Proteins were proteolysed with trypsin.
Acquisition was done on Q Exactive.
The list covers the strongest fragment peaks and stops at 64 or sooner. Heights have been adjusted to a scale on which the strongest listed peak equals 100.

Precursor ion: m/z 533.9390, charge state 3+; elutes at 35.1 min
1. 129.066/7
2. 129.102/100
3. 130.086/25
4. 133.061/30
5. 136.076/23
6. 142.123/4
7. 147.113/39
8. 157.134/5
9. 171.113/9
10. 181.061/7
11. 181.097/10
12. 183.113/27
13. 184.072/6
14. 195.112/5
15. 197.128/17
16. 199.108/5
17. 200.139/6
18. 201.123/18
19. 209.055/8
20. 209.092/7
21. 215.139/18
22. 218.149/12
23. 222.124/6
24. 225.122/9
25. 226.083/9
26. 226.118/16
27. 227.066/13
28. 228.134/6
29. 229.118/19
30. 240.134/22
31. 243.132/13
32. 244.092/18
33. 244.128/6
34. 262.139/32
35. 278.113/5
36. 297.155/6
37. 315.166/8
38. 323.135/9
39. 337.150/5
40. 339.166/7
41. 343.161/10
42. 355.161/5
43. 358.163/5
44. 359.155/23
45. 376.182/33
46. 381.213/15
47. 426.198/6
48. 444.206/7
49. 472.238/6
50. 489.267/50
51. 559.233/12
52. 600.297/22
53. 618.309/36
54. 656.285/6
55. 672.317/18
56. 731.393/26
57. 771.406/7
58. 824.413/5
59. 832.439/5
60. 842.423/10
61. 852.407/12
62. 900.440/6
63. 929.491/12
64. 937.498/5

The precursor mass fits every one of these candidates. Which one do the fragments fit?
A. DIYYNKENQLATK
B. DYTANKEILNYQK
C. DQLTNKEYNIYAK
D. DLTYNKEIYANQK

C, which is DQLTNKEYNIYAK. The b and y ion matches total 2 for A, 1 for B, 6 for C and 3 for D.

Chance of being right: 99%
Fragment matches:
129.102: y1-18
130.086: y1-17
136.076: Y immonium
147.113: y1
200.139: y2-18
201.123: y2-17
218.149: y2
226.083: b2-18
227.066: b2-17
244.092: b2
339.166: b3-18
381.213: y3
771.406: y6
900.440: y7